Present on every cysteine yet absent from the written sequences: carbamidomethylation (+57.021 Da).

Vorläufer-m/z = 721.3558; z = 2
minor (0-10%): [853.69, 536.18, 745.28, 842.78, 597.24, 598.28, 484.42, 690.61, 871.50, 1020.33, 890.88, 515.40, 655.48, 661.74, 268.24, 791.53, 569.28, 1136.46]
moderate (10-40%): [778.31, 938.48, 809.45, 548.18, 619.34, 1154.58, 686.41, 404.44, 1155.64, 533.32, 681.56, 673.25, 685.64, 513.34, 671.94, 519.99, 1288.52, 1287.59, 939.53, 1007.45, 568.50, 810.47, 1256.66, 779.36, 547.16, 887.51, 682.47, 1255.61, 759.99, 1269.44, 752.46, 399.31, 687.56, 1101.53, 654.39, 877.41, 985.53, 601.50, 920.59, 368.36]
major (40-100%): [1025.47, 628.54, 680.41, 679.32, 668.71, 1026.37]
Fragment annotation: y2 +LK(+8) = 268.24; y3 +K(+8) = 404.44; y4 +E = 533.32; y5 +F = 680.41; y6 +E = 809.45; y7 +E = 938.48; y8 +S = 1025.47; y8^2+ = 513.34; y9 +E = 1154.58; y10 +T = 1255.61; y10^2+ = 628.54; b11 = 1287.59; b9-H2O = 1020.33; y5 iso1 = 681.56; y6 iso1 = 810.47; y7 iso1 = 939.53; y8 iso1 = 1026.37; y9 iso1 = 1155.64
Proposed peptides:
1. GETESEEFEK(+8)LK(+8): very strong
Modified residues: a heavy SILAC label on K10 and a heavy SILAC label on K12
Formula: C49[13C]12H96N10[15N]4O25
Theoretical neutral mass: 1440.6955 Da
Precursor mass error: +1.1 ppm
Share of listed intensity explained: 46%
Backbone bonds with an ion: 10 of 11
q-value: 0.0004
Protein: Caldesmon (CALD1, Q05682)
Position in protein: 544-555
Observed mass: 1440.697 Da

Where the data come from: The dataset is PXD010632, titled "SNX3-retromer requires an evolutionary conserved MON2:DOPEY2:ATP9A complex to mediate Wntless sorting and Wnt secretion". Source species: Homo sapiens. The sample: strain: RPE-1; material: cell lysate; extract: GFP nanotrap immunoprecipitation; silac channels: GFP (light), GFP-SNX3 (medium), GFP-SNX12 (heavy). The protease here was trypsin. Setup: LTQ Orbitrap Velos, CID. Fragment masses are of low resolution, good to about 0.5 m/z.